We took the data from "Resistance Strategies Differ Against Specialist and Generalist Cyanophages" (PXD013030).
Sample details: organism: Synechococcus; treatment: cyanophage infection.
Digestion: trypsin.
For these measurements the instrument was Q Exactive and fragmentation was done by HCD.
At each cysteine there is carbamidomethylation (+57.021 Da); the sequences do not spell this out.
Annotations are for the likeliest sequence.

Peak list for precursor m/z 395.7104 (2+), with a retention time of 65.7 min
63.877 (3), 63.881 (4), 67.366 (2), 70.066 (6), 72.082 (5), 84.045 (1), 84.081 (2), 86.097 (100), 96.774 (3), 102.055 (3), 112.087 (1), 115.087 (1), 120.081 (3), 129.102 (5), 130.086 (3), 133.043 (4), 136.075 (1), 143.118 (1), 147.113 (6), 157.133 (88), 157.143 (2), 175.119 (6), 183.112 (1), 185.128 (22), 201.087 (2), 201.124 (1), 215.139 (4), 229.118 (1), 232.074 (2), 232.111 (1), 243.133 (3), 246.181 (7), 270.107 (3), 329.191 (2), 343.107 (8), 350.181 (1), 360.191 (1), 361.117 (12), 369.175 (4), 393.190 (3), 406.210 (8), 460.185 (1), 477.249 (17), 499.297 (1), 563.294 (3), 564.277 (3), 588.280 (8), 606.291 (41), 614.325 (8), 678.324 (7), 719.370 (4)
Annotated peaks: 147.113: y1 | 246.181: y2 | 406.210: y3 | 477.249: y4 | 606.291: y5 | 719.370: y6 | 360.191: y6^2+ | 185.128: b2 | 129.102: y1-H2O | 130.086: y1-NH3 | 588.280: y5-H2O | 157.133: a2 | 201.087: internal-EA | 215.139: internal-LE-CO | 232.074: internal-AC | 243.133: internal-LE | 343.107: internal-EAC-H2O | 361.117: internal-EAC | 460.185: internal-EACV | 72.082: imm. V | 84.045: imm. E-H2O | 84.081: imm. K-NH3 | 86.097: imm. L/I | 102.055: imm. E | 133.043: imm. C(cam)
Leading candidate: ALEACVK
Posterior probability: 99%
Not ruled out: none found
Chemical formula: C33H59N9O11S; Precursor error: +1.0 ppm; Intensity explained: 83%; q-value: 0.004; Measured neutral mass: 789.406 Da; Residues whose order the peaks leave open: none